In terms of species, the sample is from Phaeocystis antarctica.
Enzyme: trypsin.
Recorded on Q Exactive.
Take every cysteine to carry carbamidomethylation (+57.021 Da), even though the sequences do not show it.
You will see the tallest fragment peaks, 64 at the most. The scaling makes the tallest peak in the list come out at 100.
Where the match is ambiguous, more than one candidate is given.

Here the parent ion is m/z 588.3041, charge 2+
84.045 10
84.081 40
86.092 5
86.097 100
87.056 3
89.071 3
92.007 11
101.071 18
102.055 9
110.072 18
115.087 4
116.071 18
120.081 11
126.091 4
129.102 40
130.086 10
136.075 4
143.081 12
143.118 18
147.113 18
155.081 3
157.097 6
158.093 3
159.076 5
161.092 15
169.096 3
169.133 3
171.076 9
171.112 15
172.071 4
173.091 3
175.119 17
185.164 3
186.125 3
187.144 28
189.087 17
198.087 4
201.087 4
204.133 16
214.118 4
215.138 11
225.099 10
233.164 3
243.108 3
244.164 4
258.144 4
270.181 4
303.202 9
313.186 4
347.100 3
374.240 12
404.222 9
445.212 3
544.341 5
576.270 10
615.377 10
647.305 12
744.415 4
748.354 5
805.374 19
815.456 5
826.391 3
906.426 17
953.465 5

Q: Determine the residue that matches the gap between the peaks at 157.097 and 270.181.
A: Peak-to-peak difference 113.084; matches leucine or isoleucine (L/I), residue mass 113.084.

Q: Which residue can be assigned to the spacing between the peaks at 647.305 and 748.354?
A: Subtraction gives 101.049, which matches the residue mass of threonine (T) (101.048).

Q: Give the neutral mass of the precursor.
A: 1174.594 Da, i.e. (m/z − 1.00728) × 2.

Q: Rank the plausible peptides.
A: VGITGTAGDASAR, probability 99%

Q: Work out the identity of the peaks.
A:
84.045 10 unknown
84.081 40 unknown
86.092 5 unknown
86.097 100 immonium L/I
87.056 3 unknown
89.071 3 unknown
92.007 11 unknown
101.071 18 unknown
102.055 9 unknown
110.072 18 unknown
115.087 4 unknown
116.071 18 unknown
120.081 11 unknown
126.091 4 unknown
129.102 40 a2
130.086 10 unknown
136.075 4 unknown
143.081 12 unknown
143.118 18 unknown
147.113 18 unknown
155.081 3 unknown
157.097 6 b2
158.093 3 y1-NH3
159.076 5 unknown
161.092 15 unknown
169.096 3 unknown
169.133 3 unknown
171.076 9 unknown
171.112 15 unknown
172.071 4 unknown
173.091 3 unknown
175.119 17 y1
185.164 3 unknown
186.125 3 unknown
187.144 28 unknown
189.087 17 unknown
198.087 4 unknown
201.087 4 unknown
204.133 16 unknown
214.118 4 unknown
215.138 11 unknown
225.099 10 unknown
233.164 3 unknown
243.108 3 unknown
244.164 4 unknown
258.144 4 unknown
270.181 4 b3
303.202 9 unknown
313.186 4 unknown
347.100 3 unknown
374.240 12 unknown
404.222 9 y4
445.212 3 y10-NH3(2+)
544.341 5 unknown
576.270 10 y6
615.377 10 unknown
647.305 12 y7
744.415 4 unknown
748.354 5 y8
805.374 19 y9
815.456 5 unknown
826.391 3 unknown
906.426 17 y10
953.465 5 unknown
Likely interfering peptide: STGNAEAAVAVGK [z=2] - y1 147.11, b2 189.09, y2 204.13, y3 303.20, y4 374.24, y6 544.34, y7 615.38, y9 815.46